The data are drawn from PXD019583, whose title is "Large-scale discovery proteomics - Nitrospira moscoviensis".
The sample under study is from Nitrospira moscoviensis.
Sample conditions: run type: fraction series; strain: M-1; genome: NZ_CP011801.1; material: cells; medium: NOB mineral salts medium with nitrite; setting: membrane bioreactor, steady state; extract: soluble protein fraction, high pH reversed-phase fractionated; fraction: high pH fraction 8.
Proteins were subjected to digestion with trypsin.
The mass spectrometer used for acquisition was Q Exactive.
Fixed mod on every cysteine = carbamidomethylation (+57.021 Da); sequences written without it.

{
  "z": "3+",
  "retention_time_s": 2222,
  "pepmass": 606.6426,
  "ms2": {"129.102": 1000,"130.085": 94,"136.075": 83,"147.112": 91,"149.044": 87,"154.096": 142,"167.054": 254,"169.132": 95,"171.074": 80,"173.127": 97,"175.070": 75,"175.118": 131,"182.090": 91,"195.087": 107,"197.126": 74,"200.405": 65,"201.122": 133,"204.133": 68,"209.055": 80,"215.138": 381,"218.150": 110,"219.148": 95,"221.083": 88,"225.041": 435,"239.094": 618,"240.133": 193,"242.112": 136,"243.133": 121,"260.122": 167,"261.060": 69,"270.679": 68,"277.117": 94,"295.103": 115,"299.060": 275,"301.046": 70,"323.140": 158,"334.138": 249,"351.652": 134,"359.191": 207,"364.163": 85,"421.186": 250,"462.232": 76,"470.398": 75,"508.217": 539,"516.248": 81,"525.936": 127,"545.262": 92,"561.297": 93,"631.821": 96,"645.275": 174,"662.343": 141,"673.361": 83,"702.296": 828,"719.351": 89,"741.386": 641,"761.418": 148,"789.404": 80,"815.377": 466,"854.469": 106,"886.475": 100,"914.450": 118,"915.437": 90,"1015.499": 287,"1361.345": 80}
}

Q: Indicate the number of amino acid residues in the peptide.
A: 17 residues long.

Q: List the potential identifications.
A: IEKGEFVTVIGHSGCGK (0.99)

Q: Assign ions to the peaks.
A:
y1 +K: 147.112
y2 +G: 204.133
y3 +C: 364.163
y4 +G: 421.186
y5 +S: 508.217
y6 +H: 645.275
y6^2: 323.140
y7 +G: 702.296
y7^2: 351.652
y8 +I: 815.377
y9 +V: 914.450
y10 +T: 1015.499
y15^3: 525.936
b2 +IE: 243.133
y1-18: 129.102
y1-17: 130.085
b8-18: 886.475
a2: 215.138
int(GEF): 334.138
int(KGEF): 462.232